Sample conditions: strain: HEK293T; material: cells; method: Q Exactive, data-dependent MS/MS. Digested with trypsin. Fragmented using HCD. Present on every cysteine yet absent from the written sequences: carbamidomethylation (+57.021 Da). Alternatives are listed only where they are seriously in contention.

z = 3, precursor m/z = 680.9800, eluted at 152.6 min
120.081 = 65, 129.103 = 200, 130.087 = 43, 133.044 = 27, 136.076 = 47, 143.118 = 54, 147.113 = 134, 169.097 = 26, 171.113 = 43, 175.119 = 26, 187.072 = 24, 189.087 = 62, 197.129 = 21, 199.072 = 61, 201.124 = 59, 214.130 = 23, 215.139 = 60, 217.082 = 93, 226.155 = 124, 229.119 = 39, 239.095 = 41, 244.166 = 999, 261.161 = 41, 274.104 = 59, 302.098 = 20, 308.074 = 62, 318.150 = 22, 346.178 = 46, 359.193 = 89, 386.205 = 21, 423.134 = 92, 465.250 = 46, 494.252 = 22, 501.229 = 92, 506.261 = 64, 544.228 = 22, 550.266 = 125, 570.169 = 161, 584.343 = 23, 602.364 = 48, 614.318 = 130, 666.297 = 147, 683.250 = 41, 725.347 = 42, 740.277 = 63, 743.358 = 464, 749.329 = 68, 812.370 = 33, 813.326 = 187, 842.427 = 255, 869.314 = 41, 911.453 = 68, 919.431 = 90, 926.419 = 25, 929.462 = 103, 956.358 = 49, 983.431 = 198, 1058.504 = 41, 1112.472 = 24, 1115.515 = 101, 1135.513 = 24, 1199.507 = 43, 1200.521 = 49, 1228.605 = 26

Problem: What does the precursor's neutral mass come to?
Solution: 2039.918 Da; that is (m/z − 1.00728) times 3.

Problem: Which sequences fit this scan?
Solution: KAGEDLEVSEGLM[+15.9949]CFDPK - 0.99

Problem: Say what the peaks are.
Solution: immonium F at 120.08, y_1-H2O at 129.10, y_1-NH3 at 130.09, immonium C(cam) at 133.04, int(GL-CO) at 143.12, y_1 at 147.11, int(GL) at 171.11, int(GE) at 187.07, int(SE-CO) at 189.09, int(SE-H2O) at 199.07, int(DL-CO) at 201.12, int(SE) at 217.08, y_2-H2O at 226.16, int(DL) at 229.12, y_2 at 244.17, int(SEG) at 274.10, int(GED) at 302.10, int(M[+15.9949]C) at 308.07, int(GLM[+15.9949]) at 318.15, y_3 at 359.19, b_4 at 386.21, int(CFD) at 423.13, b_5 at 501.23, y_4 at 506.26, int(M[+15.9949]CFD) at 570.17, b_6 at 614.32, y_5 at 666.30, b_7-H2O at 725.35, b_7 at 743.36, y_6-CH4SO at 749.33, y_6 at 813.33, b_8 at 842.43, b_9-H2O at 911.45, y_8-CH4SO at 919.43, y_7 at 926.42, b_9 at 929.46, y_8 at 983.43, b_10 at 1058.50, y_9 at 1112.47, b_11 at 1115.52, y_10-CH4SO at 1135.51, y_10 at 1199.51, b_12 at 1228.61